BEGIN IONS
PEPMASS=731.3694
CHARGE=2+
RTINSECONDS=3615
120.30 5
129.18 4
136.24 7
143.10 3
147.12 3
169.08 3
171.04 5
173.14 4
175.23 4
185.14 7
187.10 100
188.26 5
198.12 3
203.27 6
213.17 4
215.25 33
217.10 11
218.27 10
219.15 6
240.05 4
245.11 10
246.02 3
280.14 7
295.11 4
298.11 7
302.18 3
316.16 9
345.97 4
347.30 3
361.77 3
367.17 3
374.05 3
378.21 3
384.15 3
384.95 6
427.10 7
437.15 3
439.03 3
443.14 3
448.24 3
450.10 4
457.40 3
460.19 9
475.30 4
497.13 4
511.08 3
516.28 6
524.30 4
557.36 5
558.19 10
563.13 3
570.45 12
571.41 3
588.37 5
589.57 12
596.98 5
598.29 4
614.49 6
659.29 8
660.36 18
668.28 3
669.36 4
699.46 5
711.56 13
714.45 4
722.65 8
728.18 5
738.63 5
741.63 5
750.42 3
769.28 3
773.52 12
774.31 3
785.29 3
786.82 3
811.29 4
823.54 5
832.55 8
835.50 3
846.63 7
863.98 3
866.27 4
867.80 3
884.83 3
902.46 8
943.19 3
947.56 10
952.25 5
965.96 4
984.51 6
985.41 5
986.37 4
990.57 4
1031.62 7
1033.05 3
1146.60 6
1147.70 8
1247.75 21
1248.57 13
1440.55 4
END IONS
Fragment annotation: y1 at 147.12, y3 at 347.30, y4 at 460.19, y5 at 589.57, y6 at 660.36, y7 at 773.52, y8 at 902.46, y9 at 1031.62, y10 at 1146.60, y11 at 1247.75, b2 at 215.25, b3 at 316.16, y1-18 at 129.18, b9-18 at 984.51, a2 at 187.10, y11 iso1 at 1248.57
Assignment: TITDEELAEIEAK
Match confidence: secure
Molecular formula: C62H104N14O26
Theoretical neutral mass: 1460.7246 Da
Precursor mass error: -0.3 ppm
Residues whose order the peaks leave open: T1-I2, E11-A12

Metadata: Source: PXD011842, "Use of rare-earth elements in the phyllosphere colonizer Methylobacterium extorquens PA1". The sample comes from Methylorubrum extorquens PA1. Recorded for this sample: strain: PA1; material: bacterial cells. The protein sample was treated with trypsin for digestion. The instrument in this experiment was Orbitrap Fusion; ions were fragmented by HCD. Fragments were measured at unit resolution, so match them within 0.5 m/z.